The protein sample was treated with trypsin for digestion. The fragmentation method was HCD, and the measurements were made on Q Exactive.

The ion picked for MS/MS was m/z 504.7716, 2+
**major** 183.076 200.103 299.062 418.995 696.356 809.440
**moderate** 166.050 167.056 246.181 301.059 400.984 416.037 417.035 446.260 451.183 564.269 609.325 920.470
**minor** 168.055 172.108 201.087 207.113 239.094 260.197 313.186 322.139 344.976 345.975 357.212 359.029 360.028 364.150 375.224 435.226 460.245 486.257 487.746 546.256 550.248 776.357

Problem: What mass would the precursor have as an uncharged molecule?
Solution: 1007.529 Da [(m/z − 1.00728) × 2].

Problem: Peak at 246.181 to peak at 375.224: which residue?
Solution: Here the gap is 129.043, a match for glutamate (E) with its residue mass of 129.043.

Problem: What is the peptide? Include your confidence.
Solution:
1) AQLSYAEVK	confident, 99%

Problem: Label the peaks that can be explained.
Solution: a2 = 172.11, b2-NH3 = 183.08, b2 = 200.10, int(AE) = 201.09, y2 = 246.18, b3 = 313.19, int(SYA) = 322.14, y3-H2O = 357.21, int(YAE) = 364.15, y3 = 375.22, int(LSYA) = 435.23, y4 = 446.26, int(SYAE) = 451.18, y8-H2O++ = 460.25, b5-NH3 = 546.26, y5 = 609.33, y6 = 696.36, y7 = 809.44, y8-NH3 = 920.47

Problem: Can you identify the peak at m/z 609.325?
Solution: The peak at m/z 609.325 is assigned to y5, which represents the last 5 residues (YAEVK), charge 1+.

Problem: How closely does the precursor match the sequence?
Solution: Taking 504.7717 as the calculated m/z, the error equals -0.1 ppm.

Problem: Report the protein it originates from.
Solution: Acriflavin resistance protein AcrE (acrE, O66917), residues 187 to 195.